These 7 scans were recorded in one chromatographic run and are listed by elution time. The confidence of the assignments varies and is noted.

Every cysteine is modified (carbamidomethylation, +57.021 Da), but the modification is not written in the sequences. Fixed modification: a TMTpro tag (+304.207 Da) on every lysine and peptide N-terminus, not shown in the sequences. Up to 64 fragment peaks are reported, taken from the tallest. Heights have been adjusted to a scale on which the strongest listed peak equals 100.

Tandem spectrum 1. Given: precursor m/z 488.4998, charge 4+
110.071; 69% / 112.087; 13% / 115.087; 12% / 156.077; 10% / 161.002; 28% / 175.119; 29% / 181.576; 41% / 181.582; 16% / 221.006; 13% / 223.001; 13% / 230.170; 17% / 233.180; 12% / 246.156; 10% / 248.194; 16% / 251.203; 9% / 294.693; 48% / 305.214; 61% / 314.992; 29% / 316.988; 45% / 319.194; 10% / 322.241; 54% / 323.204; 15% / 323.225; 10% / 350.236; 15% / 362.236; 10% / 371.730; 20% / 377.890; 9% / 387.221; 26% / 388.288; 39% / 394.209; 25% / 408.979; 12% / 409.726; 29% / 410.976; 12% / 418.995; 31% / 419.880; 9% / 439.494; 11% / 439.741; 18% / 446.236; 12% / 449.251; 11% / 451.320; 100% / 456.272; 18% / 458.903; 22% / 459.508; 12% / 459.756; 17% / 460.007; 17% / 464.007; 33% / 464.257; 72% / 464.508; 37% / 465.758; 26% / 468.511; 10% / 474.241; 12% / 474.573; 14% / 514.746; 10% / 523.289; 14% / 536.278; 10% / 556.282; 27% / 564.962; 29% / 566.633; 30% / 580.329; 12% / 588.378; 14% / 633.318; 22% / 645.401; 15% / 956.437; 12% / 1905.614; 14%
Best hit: GQRGDSHS(ph)PGHK
P(correct): 70%
Other possibilities: GQRGDS(ph)HSPGHK (30%)
The fragments leave the site open.
Interpreted peaks, assuming the first:
110.071; 69% imm H / 112.087; 13% imm R-17 / 115.087; 12% ? / 156.077; 10% ? / 161.002; 28% ? / 175.119; 29% ? / 181.576; 41% ? / 181.582; 16% ? / 221.006; 13% ? / 223.001; 13% ? / 230.170; 17% ? / 233.180; 12% ? / 246.156; 10% ? / 248.194; 16% ? / 251.203; 9% ? / 294.693; 48% y2(2+) / 305.214; 61% whole tag / 314.992; 29% ? / 316.988; 45% ? / 319.194; 10% ? / 322.241; 54% ? / 323.204; 15% y3(2+) / 323.225; 10% ? / 350.236; 15% ? / 362.236; 10% b1 / 371.730; 20% y4(2+) / 377.890; 9% ? / 387.221; 26% ? / 388.288; 39% ? / 394.209; 25% ? / 408.979; 12% ? / 409.726; 29% b5(2+) / 410.976; 12% ? / 418.995; 31% ? / 419.880; 9% ? / 439.494; 11% ? / 439.741; 18% ? / 446.236; 12% ? / 449.251; 11% ? / 451.320; 100% y1 / 456.272; 18% ? / 458.903; 22% ? / 459.508; 12% ? / 459.756; 17% ? / 460.007; 17% ? / 464.007; 33% prec-98(4+) / 464.257; 72% prec-98(4+)+i / 464.508; 37% prec-98(4+)+2i / 465.758; 26% ? / 468.511; 10% ? / 474.241; 12% ? / 474.573; 14% ? / 514.746; 10% ? / 523.289; 14% ? / 536.278; 10% ? / 556.282; 27% b8-98(2+) / 564.962; 29% ? / 566.633; 30% ? / 580.329; 12% ? / 588.378; 14% y2 / 633.318; 22% b10-98(2+) / 645.401; 15% y3 / 956.437; 12% ? / 1905.614; 14% ?

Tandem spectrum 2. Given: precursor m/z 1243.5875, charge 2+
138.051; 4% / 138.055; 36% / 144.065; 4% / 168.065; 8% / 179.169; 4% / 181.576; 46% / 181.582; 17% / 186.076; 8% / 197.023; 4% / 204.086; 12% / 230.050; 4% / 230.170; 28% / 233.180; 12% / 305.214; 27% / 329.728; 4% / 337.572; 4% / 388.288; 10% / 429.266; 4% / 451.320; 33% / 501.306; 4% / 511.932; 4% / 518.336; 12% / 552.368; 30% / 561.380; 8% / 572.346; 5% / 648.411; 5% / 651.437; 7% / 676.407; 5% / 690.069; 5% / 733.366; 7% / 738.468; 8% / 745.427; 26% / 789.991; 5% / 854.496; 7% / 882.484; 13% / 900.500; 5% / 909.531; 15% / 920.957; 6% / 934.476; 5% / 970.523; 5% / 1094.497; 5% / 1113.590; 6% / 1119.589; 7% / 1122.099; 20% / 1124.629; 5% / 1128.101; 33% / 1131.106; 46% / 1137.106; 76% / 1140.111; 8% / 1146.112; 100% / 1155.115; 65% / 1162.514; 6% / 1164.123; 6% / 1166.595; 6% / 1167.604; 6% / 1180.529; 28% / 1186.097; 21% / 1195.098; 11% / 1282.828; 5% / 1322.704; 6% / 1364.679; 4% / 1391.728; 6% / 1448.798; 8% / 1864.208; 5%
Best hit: GRASSHS(ph)S(ph)QSQGGGSVTK
P(correct): 65%
Other possibilities: GRASS(ph)HSS(ph)QSQGGGSVTK (15%); GRASS(ph)HS(ph)SQSQGGGSVTK (5%)
The fragments leave the site open.
Interpreted peaks, assuming the first:
138.051; 4% ? / 138.055; 36% ? / 144.065; 4% ? / 168.065; 8% ? / 179.169; 4% ? / 181.576; 46% ? / 181.582; 17% ? / 186.076; 8% ? / 197.023; 4% ? / 204.086; 12% ? / 230.050; 4% ? / 230.170; 28% ? / 233.180; 12% ? / 305.214; 27% whole tag / 329.728; 4% ? / 337.572; 4% ? / 388.288; 10% ? / 429.266; 4% ? / 451.320; 33% y1 / 501.306; 4% b2-17 / 511.932; 4% ? / 518.336; 12% b2 / 552.368; 30% y2 / 561.380; 8% a3 / 572.346; 5% b3-17 / 648.411; 5% a4 / 651.437; 7% y3 / 676.407; 5% b4 / 690.069; 5% ? / 733.366; 7% ? / 738.468; 8% y4 / 745.427; 26% b5-18 / 789.991; 5% ? / 854.496; 7% ? / 882.484; 13% b6-18 / 900.500; 5% b6 / 909.531; 15% y7 / 920.957; 6% ? / 934.476; 5% ? / 970.523; 5% ? / 1094.497; 5% ? / 1113.590; 6% ? / 1119.589; 7% ? / 1122.099; 20% ? / 1124.629; 5% y9 / 1128.101; 33% ? / 1131.106; 46% ? / 1137.106; 76% ? / 1140.111; 8% ? / 1146.112; 100% ? / 1155.115; 65% ? / 1162.514; 6% ? / 1164.123; 6% ? / 1166.595; 6% ? / 1167.604; 6% ? / 1180.529; 28% ? / 1186.097; 21% ? / 1195.098; 11% ? / 1282.828; 5% ? / 1322.704; 6% ? / 1364.679; 4% ? / 1391.728; 6% ? / 1448.798; 8% ? / 1864.208; 5% ?

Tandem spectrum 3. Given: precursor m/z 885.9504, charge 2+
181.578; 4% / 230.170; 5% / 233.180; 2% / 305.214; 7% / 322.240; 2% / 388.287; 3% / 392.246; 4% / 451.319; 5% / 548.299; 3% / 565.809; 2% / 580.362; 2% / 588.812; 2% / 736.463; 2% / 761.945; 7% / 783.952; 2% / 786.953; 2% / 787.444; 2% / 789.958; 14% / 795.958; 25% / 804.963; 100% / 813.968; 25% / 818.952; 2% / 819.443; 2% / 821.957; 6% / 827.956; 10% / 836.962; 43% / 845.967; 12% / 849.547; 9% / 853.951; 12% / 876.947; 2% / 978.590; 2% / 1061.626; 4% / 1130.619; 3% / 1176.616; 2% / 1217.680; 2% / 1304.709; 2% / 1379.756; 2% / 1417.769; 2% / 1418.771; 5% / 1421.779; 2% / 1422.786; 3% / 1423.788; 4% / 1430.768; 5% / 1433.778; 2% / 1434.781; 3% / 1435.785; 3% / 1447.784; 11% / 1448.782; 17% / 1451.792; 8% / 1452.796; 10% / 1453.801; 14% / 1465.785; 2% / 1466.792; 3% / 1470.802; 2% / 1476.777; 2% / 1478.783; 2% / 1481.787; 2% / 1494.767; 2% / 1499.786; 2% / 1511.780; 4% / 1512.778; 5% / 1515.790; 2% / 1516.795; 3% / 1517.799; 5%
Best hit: SS(ph)SM(ox)EIREK
P(correct): 60%
Other possibilities: SSS(ph)M(ox)EIREK (35%)
The fragments leave the site open.
Interpreted peaks, assuming the first:
181.578; 4% ? / 230.170; 5% ? / 233.180; 2% ? / 305.214; 7% whole tag / 322.240; 2% ? / 388.287; 3% ? / 392.246; 4% b1 / 451.319; 5% y1 / 548.299; 3% b3-98 / 565.809; 2% ? / 580.362; 2% y2 / 588.812; 2% ? / 736.463; 2% y3 / 761.945; 7% ? / 783.952; 2% ? / 786.953; 2% ? / 787.444; 2% ? / 789.958; 14% ? / 795.958; 25% ? / 804.963; 100% ? / 813.968; 25% ? / 818.952; 2% ? / 819.443; 2% ? / 821.957; 6% ? / 827.956; 10% ? / 836.962; 43% prec-98(2+) / 845.967; 12% ? / 849.547; 9% y4 / 853.951; 12% prec-64(2+) / 876.947; 2% prec-18(2+) / 978.590; 2% y5 / 1061.626; 4% y6-64 / 1130.619; 3% ? / 1176.616; 2% ? / 1217.680; 2% ? / 1304.709; 2% ? / 1379.756; 2% ? / 1417.769; 2% ? / 1418.771; 5% ? / 1421.779; 2% ? / 1422.786; 3% ? / 1423.788; 4% ? / 1430.768; 5% ? / 1433.778; 2% ? / 1434.781; 3% ? / 1435.785; 3% ? / 1447.784; 11% ? / 1448.782; 17% ? / 1451.792; 8% ? / 1452.796; 10% ? / 1453.801; 14% ? / 1465.785; 2% ? / 1466.792; 3% ? / 1470.802; 2% ? / 1476.777; 2% ? / 1478.783; 2% ? / 1481.787; 2% ? / 1494.767; 2% ? / 1499.786; 2% ? / 1511.780; 4% ? / 1512.778; 5% ? / 1515.790; 2% ? / 1516.795; 3% ? / 1517.799; 5% ?

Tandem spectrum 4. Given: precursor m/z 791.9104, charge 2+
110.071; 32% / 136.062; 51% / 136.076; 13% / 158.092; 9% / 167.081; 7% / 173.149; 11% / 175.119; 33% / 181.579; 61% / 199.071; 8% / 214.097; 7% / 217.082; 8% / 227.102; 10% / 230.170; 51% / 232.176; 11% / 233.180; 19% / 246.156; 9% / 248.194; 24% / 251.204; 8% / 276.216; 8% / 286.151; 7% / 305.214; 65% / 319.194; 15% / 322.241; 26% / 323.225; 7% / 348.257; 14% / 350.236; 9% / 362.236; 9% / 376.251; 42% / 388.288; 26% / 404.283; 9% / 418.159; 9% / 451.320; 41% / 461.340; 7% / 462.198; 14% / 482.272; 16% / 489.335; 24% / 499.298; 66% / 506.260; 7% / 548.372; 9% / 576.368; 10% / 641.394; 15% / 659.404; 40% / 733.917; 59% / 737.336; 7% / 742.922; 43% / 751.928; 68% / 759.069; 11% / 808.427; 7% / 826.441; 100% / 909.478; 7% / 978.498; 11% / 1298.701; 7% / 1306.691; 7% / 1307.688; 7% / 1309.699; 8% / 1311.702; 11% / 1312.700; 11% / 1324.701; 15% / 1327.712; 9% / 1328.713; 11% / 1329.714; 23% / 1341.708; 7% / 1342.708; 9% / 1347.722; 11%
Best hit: ALST(ph)PTEPVQR
P(correct): 99%
Elemental formula: C59[13C]7H113N16[15N]2O24P | Residues the ladder does not order: P5-E7, P8-Q10
Interpreted peaks:
110.071; 32% ? / 136.062; 51% ? / 136.076; 13% ? / 158.092; 9% y1-17 / 167.081; 7% ? / 173.149; 11% ? / 175.119; 33% y1 / 181.579; 61% ? / 199.071; 8% ? / 214.097; 7% ? / 217.082; 8% ? / 227.102; 10% ? / 230.170; 51% ? / 232.176; 11% ? / 233.180; 19% ? / 246.156; 9% ? / 248.194; 24% ? / 251.204; 8% ? / 276.216; 8% ? / 286.151; 7% y2-17 / 305.214; 65% whole tag / 319.194; 15% ? / 322.241; 26% ? / 323.225; 7% ? / 348.257; 14% a1 / 350.236; 9% ? / 362.236; 9% ? / 376.251; 42% b1 / 388.288; 26% ? / 404.283; 9% ? / 418.159; 9% ? / 451.320; 41% ? / 461.340; 7% a2 / 462.198; 14% ? / 482.272; 16% y4-17 / 489.335; 24% b2 / 499.298; 66% y4 / 506.260; 7% ? / 548.372; 9% a3 / 576.368; 10% b3 / 641.394; 15% ? / 659.404; 40% b4-98 / 733.917; 59% ? / 737.336; 7% ? / 742.922; 43% prec-98(2+) / 751.928; 68% ? / 759.069; 11% ? / 808.427; 7% y7-18 / 826.441; 100% y7 / 909.478; 7% y8-98 / 978.498; 11% ? / 1298.701; 7% ? / 1306.691; 7% ? / 1307.688; 7% ? / 1309.699; 8% ? / 1311.702; 11% ? / 1312.700; 11% ? / 1324.701; 15% ? / 1327.712; 9% ? / 1328.713; 11% ? / 1329.714; 23% ? / 1341.708; 7% ? / 1342.708; 9% ? / 1347.722; 11% ?

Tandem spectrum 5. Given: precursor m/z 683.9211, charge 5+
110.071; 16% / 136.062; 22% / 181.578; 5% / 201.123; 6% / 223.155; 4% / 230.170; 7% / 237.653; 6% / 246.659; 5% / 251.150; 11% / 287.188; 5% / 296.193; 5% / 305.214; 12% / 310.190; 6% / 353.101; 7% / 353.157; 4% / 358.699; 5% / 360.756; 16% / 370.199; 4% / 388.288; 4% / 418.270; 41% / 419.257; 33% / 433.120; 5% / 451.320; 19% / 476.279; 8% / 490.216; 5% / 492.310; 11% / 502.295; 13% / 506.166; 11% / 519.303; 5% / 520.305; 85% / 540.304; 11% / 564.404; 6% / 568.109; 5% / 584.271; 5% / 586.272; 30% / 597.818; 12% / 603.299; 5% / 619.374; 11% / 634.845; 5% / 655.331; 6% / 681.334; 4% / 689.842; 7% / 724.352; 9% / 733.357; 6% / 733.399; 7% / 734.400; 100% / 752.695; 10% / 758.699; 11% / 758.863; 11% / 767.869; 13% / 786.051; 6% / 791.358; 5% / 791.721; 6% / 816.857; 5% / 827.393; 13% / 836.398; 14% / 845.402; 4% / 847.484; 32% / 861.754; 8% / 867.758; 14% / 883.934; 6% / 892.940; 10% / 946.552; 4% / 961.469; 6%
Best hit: NTVDLVNTHHLHS(ph)SS(ph)DDEDDRLK
P(correct): 45%
Other possibilities: NTVDLVNTHHLHS(ph)S(ph)SDDEDDRLK (15%); NTVDLVNTHHLHSS(ph)S(ph)DDEDDRLK (15%); NTVDLVNT(ph)HHLHSS(ph)SDDEDDRLK (10%)
The fragments leave the site open.
Interpreted peaks, assuming the first:
110.071; 16% imm H / 136.062; 22% ? / 181.578; 5% ? / 201.123; 6% int. TV / 223.155; 4% int. HL-28 / 230.170; 7% ? / 237.653; 6% ? / 246.659; 5% ? / 251.150; 11% int. HL / 287.188; 5% ? / 296.193; 5% ? / 305.214; 12% whole tag / 310.190; 6% ? / 353.101; 7% ? / 353.157; 4% int. NTH / 358.699; 5% ? / 360.756; 16% y3(2+) / 370.199; 4% ? / 388.288; 4% ? / 418.270; 41% y4(2+) / 419.257; 33% b1 / 433.120; 5% ? / 451.320; 19% y1 / 476.279; 8% ? / 490.216; 5% int. NTHH / 492.310; 11% a2 / 502.295; 13% b2-18 / 506.166; 11% ? / 519.303; 5% ? / 520.305; 85% b2 / 540.304; 11% y6(2+) / 564.404; 6% y2 / 568.109; 5% ? / 584.271; 5% ? / 586.272; 30% ? / 597.818; 12% y7(2+) / 603.299; 5% ? / 619.374; 11% b3 / 634.845; 5% ? / 655.331; 6% y8(2+) / 681.334; 4% ? / 689.842; 7% y9-98(2+) / 724.352; 9% ? / 733.357; 6% y10-98(2+) / 733.399; 7% ? / 734.400; 100% b4 / 752.695; 10% ? / 758.699; 11% ? / 758.863; 11% ? / 767.869; 13% ? / 786.051; 6% ? / 791.358; 5% ? / 791.721; 6% ? / 816.857; 5% y11-98(2+) / 827.393; 13% ? / 836.398; 14% ? / 845.402; 4% ? / 847.484; 32% b5 / 861.754; 8% ? / 867.758; 14% ? / 883.934; 6% ? / 892.940; 10% ? / 946.552; 4% b6 / 961.469; 6% b14-18(2+)

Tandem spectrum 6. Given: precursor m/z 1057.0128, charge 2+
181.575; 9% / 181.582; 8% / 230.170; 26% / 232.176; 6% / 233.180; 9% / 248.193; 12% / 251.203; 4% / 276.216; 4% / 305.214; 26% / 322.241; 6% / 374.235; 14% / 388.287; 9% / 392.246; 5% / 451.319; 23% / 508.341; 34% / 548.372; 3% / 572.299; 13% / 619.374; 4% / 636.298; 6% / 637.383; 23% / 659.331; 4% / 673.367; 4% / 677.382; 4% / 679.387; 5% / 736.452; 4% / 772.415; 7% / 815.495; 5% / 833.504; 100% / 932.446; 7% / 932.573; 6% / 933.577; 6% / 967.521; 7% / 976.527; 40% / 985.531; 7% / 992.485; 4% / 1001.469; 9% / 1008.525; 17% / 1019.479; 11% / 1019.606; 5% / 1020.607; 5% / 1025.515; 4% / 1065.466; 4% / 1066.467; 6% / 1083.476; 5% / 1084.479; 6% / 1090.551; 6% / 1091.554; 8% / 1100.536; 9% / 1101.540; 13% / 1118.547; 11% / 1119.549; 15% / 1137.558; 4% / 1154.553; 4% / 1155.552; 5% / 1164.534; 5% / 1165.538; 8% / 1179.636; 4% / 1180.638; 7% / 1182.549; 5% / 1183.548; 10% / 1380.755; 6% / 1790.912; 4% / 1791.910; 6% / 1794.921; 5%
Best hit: S(ph)M(ox)DSLCSVPVEGK
P(correct): 70%
Other possibilities: SM(ox)DS(ph)LCSVPVEGK (25%)
The fragments leave the site open.
Interpreted peaks, assuming the first:
181.575; 9% ? / 181.582; 8% ? / 230.170; 26% ? / 232.176; 6% ? / 233.180; 9% ? / 248.193; 12% ? / 251.203; 4% ? / 276.216; 4% ? / 305.214; 26% whole tag / 322.241; 6% ? / 374.235; 14% ? / 388.287; 9% ? / 392.246; 5% ? / 451.319; 23% y1 / 508.341; 34% y2 / 548.372; 3% ? / 572.299; 13% ? / 619.374; 4% y3-18 / 636.298; 6% b3-98 / 637.383; 23% y3 / 659.331; 4% ? / 673.367; 4% ? / 677.382; 4% ? / 679.387; 5% ? / 736.452; 4% y4 / 772.415; 7% ? / 815.495; 5% y5-18 / 833.504; 100% y5 / 932.446; 7% ? / 932.573; 6% y6 / 933.577; 6% y6+i / 967.521; 7% ? / 976.527; 40% ? / 985.531; 7% ? / 992.485; 4% ? / 1001.469; 9% ? / 1008.525; 17% ? / 1019.479; 11% ? / 1019.606; 5% y7 / 1020.607; 5% y7+i / 1025.515; 4% ? / 1065.466; 4% ? / 1066.467; 6% ? / 1083.476; 5% b7-98 / 1084.479; 6% b7-98+i / 1090.551; 6% ? / 1091.554; 8% ? / 1100.536; 9% ? / 1101.540; 13% ? / 1118.547; 11% ? / 1119.549; 15% ? / 1137.558; 4% ? / 1154.553; 4% ? / 1155.552; 5% ? / 1164.534; 5% ? / 1165.538; 8% ? / 1179.636; 4% y8 / 1180.638; 7% ? / 1182.549; 5% b8-98 / 1183.548; 10% ? / 1380.755; 6% ? / 1790.912; 4% ? / 1791.910; 6% ? / 1794.921; 5% ?

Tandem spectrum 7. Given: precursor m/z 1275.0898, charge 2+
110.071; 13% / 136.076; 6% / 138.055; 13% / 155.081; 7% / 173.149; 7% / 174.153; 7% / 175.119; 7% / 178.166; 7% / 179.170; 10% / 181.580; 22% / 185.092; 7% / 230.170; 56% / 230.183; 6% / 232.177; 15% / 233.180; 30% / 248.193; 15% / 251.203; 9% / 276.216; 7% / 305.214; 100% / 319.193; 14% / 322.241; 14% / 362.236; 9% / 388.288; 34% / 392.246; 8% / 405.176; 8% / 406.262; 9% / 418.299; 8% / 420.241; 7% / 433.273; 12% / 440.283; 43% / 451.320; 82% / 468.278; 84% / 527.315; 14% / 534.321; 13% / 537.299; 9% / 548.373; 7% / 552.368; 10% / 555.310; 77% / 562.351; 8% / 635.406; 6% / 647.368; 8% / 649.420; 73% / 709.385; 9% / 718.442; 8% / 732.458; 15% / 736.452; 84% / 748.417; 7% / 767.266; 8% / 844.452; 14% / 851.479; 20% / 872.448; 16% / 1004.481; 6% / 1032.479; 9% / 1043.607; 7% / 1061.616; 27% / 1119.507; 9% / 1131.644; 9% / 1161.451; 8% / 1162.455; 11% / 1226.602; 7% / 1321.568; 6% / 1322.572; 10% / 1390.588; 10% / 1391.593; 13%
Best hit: YSPGYCSSDS(ph)PLDSPTK
P(correct): 98%
Elemental formula: C95[13C]14H168N21[15N]4O40PS | Residues the ladder does not order: P3-G4, S8-D9, P11-L12
Interpreted peaks:
110.071; 13% ? / 136.076; 6% imm Y / 138.055; 13% ? / 155.081; 7% int. PG / 173.149; 7% ? / 174.153; 7% ? / 175.119; 7% ? / 178.166; 7% ? / 179.170; 10% ? / 181.580; 22% ? / 185.092; 7% int. SP / 230.170; 56% ? / 230.183; 6% ? / 232.177; 15% ? / 233.180; 30% ? / 248.193; 15% ? / 251.203; 9% ? / 276.216; 7% ? / 305.214; 100% whole tag / 319.193; 14% ? / 322.241; 14% ? / 362.236; 9% ? / 388.288; 34% ? / 392.246; 8% ? / 405.176; 8% int. SPGY / 406.262; 9% ? / 418.299; 8% ? / 420.241; 7% ? / 433.273; 12% ? / 440.283; 43% a1 / 451.320; 82% y1 / 468.278; 84% b1 / 527.315; 14% a2 / 534.321; 13% ? / 537.299; 9% b2-18 / 548.373; 7% ? / 552.368; 10% y2 / 555.310; 77% b2 / 562.351; 8% ? / 635.406; 6% ? / 647.368; 8% ? / 649.420; 73% y3 / 709.385; 9% b4 / 718.442; 8% y4-18 / 732.458; 15% ? / 736.452; 84% y4 / 748.417; 7% ? / 767.266; 8% ? / 844.452; 14% a5 / 851.479; 20% y5 / 872.448; 16% b5 / 1004.481; 6% a6 / 1032.479; 9% b6 / 1043.607; 7% y7-18 / 1061.616; 27% y7 / 1119.507; 9% b7 / 1131.644; 9% ? / 1161.451; 8% ? / 1162.455; 11% ? / 1226.602; 7% ? / 1321.568; 6% b9 / 1322.572; 10% b9+i / 1390.588; 10% b10-98 / 1391.593; 13% b10-98+i

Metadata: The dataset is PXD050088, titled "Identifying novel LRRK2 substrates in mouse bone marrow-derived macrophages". Derived from Mus musculus. The study asks how the Parkinson's disease-linked LRRK2 G2019S variant, and a kinase-dead D1994A mutant, change LRRK2 substrate phosphorylation in mouse bone marrow-derived macrophages after lysosomal damage. Wild-type and mutant macrophages, untreated or treated with LLOMe, were compared by TMTpro 16-plex proteomics and phosphoproteomics with four replicates per condition. Sample conditions: material: bone marrow-derived macrophages. Protease: trypsin. Tandem mass spectra were obtained on Orbitrap Eclipse by means of HCD fragmentation.